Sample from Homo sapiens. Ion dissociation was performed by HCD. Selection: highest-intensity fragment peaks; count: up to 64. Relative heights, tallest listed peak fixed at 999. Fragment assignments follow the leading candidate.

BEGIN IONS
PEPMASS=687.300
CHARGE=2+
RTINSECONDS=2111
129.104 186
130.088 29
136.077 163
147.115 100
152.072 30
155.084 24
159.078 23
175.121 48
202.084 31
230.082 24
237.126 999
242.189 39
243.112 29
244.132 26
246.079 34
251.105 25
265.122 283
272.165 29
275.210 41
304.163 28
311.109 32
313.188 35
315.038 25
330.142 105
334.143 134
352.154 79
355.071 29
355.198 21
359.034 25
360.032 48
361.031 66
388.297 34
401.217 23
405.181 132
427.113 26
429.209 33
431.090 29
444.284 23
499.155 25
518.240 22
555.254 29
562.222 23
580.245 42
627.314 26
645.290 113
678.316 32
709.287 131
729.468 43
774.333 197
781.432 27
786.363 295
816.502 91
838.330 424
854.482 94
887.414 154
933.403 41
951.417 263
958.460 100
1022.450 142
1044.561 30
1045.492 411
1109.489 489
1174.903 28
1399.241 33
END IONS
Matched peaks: 136.08 = immonium Y | 159.08 = int(SA) | 175.12 = y1 | 237.13 = a2 | 251.11 = int(YS) | 265.12 = b2 | 272.17 = int(SAL) | 304.16 = y2 | 334.14 = b3-H2O | 352.15 = b3 | 405.18 = b4-H2O | 555.25 = y9++ | 580.25 = y4 | 645.29 = y5-CH4SO | 709.29 = y5 | 774.33 = y6-CH4SO | 838.33 = y6 | 887.41 = y7-CH4SO | 933.40 = y7-H2O | 951.42 = y7 | 958.46 = y8-CH4SO | 1022.45 = y8 | 1045.49 = y9-CH4SO | 1109.49 = y9
Shortlist:
1. TYSALEEEM[Oxidation]ER: 0.90
Mods: oxidation on M9
Elemental formula: C56H88N14O24S
Theoretical neutral mass: 1372.5817 Da
Protein: Heme oxygenase 2 (HMOX2, P30519)
Position in protein: 77-87
Residues whose order the peaks leave open: T1-Y2, E8-M9